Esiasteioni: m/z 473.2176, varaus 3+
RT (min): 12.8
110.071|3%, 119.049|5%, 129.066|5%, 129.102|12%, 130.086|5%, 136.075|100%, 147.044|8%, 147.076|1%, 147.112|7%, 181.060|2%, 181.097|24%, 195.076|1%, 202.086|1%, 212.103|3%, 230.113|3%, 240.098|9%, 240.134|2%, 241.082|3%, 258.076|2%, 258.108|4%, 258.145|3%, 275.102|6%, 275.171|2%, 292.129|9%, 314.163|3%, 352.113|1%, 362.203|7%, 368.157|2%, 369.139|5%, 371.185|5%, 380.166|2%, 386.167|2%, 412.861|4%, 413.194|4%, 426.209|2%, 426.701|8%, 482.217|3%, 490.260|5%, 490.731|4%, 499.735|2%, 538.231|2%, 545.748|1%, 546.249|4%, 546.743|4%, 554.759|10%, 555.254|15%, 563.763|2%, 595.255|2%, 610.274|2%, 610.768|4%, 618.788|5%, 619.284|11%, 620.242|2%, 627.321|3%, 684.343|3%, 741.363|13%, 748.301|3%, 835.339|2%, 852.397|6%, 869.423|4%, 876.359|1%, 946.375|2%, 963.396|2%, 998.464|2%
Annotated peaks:
  147.112 y1 +K
  275.171 y2 +Q
  362.203 y3 +S
  490.260 y4 +Q
  627.321 y5 +H
  314.163 y5++
  684.343 y6 +G
  741.363 y7 +G
  371.185 y7++
  869.423 y8 +Q
  998.464 y9 +E
  499.735 y9++
  563.763 y10++ +Q
  292.129 b2 +YQ
  129.102 y1-H2O
  130.086 y1-NH3
  258.145 y2-NH3
  852.397 y8-NH3
  426.209 y8-H2O++
  426.701 y8-NH3++
  490.731 y9-H2O++
  554.759 y10-H2O++
  555.254 y10-NH3++
  618.788 y11-H2O++
  619.284 y11-NH3++
  275.102 b2-NH3
  230.113 int QE-CO
  240.098 int QE-H2O
  258.108 int QE
  368.157 int QQE-H2O
  380.166 int QGGH
  386.167 int QQE
  110.071 Imm-H
  136.075 Imm-Y
Suggested sequence: YQQEQGGHQSQK, high, 99%
Chemical formula: C58H88N20O22 | Calculated mass: 1416.6382 Da | Precursor mass error: -5.1 ppm | Intensity explained: 72% | Bond coverage: 10 of 11 | Precursor neutral mass: 1416.631 Da

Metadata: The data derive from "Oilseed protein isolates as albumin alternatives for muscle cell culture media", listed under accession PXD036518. Sample conditions: organism: Glycine max; material: soybean protein isolate; extract: alkaline extraction, acid precipitation, soluble at pH 7.2, ultrafiltration 3 kDa. The proteins underwent trypsin digestion. Acquisition details: instrument Orbitrap Exploris 480, fragmentation HCD.